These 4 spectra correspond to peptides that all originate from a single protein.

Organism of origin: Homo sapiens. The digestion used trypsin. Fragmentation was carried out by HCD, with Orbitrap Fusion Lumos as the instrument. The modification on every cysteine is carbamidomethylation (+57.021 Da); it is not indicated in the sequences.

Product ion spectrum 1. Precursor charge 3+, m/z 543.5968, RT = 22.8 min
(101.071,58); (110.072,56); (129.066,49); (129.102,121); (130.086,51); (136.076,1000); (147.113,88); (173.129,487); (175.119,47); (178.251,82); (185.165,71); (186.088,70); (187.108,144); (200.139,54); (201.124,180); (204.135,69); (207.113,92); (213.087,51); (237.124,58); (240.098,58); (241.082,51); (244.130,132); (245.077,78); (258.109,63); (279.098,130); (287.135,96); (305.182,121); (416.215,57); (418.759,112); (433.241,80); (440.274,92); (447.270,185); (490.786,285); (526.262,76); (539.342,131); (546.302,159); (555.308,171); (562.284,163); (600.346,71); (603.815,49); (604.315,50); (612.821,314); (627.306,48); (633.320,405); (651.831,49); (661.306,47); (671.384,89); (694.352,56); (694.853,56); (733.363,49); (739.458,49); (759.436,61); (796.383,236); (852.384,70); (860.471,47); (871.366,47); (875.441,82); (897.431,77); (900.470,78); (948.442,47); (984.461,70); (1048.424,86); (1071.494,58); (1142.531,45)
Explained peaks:
ion	m/z
imm Q	101.071
y1-H2O	129.102
y1-NH3	130.086
imm Y	136.076
y1	147.113
a2	173.129
internal GQ	186.088
y2-NH3	187.108
b2	201.124
y2	204.135
internal EQ-H2O	240.098
internal EQ	258.109
internal TGQ	287.135
y3	305.182
y4-NH3	416.215
y4	433.241
y5	562.284
b7-H2O	627.306
y6	633.320
y7	796.383
y8	897.431
y9	984.461
y10	1071.494
y11	1142.531
Possible sequences:
  SLTGQASSTYAEQTGK [0.99]

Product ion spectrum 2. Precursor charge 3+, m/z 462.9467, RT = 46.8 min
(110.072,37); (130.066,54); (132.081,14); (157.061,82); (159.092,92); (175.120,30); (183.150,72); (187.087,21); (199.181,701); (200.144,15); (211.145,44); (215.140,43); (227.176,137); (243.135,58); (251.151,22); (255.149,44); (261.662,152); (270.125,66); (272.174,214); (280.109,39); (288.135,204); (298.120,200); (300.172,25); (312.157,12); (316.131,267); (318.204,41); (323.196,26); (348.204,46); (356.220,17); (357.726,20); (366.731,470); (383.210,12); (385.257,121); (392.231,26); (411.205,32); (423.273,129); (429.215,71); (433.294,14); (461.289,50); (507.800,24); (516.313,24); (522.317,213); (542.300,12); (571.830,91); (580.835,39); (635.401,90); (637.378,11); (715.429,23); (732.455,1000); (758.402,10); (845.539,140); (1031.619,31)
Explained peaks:
ion	m/z
imm H	110.072
imm W	159.092
y1	175.120
internal LP-CO	183.150
a2	199.181
internal LP	211.145
internal IE-CO	215.140
b2	227.176
internal IE	243.135
internal LH	251.151
y2-NH3	255.149
y4++	261.662
y2	272.174
internal EW-CO	288.135
internal EW-H2O	298.120
internal WL	300.172
internal EW	316.131
y5++	318.204
internal PLH	348.204
b3	356.220
y6++	366.731
y3	385.257
internal IEW-H2O	411.205
y7++	423.273
internal IEW	429.215
internal LPLH	461.289
y8-NH3++	507.800
y8++	516.313
y4	522.317
b4	542.300
y9-H2O++	571.830
y9++	580.835
y5	635.401
y10++	637.378
y6-NH3	715.429
y6	732.455
y7	845.539
y8	1031.619
Possible sequences:
  LIEWLPLHLPR [0.99]

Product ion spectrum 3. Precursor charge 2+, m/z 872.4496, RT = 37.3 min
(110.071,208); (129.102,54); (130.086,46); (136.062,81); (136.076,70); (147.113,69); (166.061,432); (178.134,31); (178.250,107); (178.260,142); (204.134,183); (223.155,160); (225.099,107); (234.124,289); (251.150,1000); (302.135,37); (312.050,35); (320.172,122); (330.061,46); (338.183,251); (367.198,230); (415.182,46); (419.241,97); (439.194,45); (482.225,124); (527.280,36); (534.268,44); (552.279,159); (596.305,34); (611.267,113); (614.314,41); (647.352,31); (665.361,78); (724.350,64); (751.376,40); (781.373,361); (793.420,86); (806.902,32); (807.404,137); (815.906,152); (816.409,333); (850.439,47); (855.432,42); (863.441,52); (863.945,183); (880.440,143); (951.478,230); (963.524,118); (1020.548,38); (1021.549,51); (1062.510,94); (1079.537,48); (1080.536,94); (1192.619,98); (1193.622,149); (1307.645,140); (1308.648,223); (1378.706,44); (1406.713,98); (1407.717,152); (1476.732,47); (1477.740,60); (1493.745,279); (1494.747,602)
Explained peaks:
ion	m/z
imm H	110.071
y1-H2O	129.102
y1-NH3	130.086
imm Y	136.076
y1	147.113
y2	204.134
a2	223.155
internal HS	225.099
b2	251.150
internal SVD	302.135
b3-H2O	320.172
b3	338.183
y3	367.198
internal GLED	415.182
b4-H2O	419.241
internal HSVD	439.194
y4	482.225
b5-H2O	534.268
b5	552.279
y5	611.267
b6-H2O	647.352
b6	665.361
y6	724.350
y7	781.373
b7	793.420
y15-H2O++	806.902
y15++	815.906
parent-H2O++	863.441
y8	880.440
y9	951.478
b9	963.524
b10	1020.548
y10-NH3	1062.510
y10	1079.537
y11	1192.619
y12	1307.645
y12 isotope	1308.648
y13	1406.713
y13 isotope	1407.717
y14-NH3	1476.732
y14-NH3 isotope	1477.740
y14	1493.745
Possible sequences:
  IHSVDLQAVGLEDYGK [0.99]

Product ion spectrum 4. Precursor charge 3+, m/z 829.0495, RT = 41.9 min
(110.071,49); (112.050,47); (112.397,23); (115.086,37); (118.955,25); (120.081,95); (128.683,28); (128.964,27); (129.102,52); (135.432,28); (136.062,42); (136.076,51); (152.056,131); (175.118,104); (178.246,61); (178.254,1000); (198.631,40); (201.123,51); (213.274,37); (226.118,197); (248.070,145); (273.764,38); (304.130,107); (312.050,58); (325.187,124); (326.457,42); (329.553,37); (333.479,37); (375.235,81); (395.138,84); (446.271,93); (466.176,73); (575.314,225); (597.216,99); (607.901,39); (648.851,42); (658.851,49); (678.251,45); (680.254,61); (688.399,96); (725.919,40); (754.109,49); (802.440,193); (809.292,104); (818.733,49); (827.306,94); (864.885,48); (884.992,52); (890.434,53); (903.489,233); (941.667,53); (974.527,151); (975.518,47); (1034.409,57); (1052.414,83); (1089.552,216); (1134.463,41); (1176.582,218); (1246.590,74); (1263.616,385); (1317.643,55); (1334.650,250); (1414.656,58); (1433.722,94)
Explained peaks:
ion	m/z
imm F	120.081
y1	175.118
internal SI	201.123
internal PQ	226.118
b2	248.070
internal AMT	304.130
internal PQV	325.187
y3	375.235
b3	395.138
y4	446.271
b4	466.176
y5	575.314
b5	597.216
b6-H2O	680.254
y6	688.399
y7	802.440
b7-H2O	809.292
b7	827.306
y8	903.489
y9	974.527
b9-H2O	1034.409
b9	1052.414
y10	1089.552
b10-NH3	1134.463
y11	1176.582
y12-NH3	1246.590
y12	1263.616
y13	1334.650
y14	1433.722
Possible sequences:
  SCFAMTEPQVASSDATNIEASIR [0.99]

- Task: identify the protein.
  Acyl-CoA dehydrogenase family member 10 (ACAD10, Q6JQN1).

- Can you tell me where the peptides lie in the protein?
  IHSVDLQAVGLEDYGK (398-413), LIEWLPLHLPR (443-453), SLTGQASSTYAEQTGK (569-584), SCFAMTEPQVASSDATNIEASIR (790-812).

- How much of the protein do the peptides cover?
  The peptides include 66 of the 1059 residues of the protein (6%).